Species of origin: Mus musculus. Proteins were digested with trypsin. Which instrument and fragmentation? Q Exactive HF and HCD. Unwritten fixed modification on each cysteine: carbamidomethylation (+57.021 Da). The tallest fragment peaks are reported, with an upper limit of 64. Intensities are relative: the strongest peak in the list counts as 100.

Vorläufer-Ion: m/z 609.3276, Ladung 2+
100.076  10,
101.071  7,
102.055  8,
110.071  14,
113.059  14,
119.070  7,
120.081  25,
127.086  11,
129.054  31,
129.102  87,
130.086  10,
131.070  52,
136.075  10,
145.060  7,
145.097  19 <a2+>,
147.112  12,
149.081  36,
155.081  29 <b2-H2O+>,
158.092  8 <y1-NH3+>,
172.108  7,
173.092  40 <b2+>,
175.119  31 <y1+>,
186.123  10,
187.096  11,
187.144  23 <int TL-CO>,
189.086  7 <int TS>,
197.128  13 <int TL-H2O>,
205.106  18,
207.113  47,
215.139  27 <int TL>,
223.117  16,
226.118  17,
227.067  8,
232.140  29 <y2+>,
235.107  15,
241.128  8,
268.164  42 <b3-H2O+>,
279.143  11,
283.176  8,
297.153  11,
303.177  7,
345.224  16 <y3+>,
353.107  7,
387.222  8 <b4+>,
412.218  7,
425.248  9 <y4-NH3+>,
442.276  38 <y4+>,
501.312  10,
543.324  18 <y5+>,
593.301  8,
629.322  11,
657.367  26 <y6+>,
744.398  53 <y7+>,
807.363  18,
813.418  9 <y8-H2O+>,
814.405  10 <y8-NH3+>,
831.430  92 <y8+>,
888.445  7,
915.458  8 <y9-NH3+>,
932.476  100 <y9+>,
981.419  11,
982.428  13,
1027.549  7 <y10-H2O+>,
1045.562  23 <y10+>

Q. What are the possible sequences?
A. ATLTSSNTPLGR
Conf.: 0.99

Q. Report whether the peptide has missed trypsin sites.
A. No, none.

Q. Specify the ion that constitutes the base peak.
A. Peak at m/z 932.476, assigned y9+: the last 9 residues (TSSNTPLGR), charge 1+.

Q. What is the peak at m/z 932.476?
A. Ion: y9+. m/z: 932.476. Corresponds to the last 9 residues (TSSNTPLGR), charge 1+.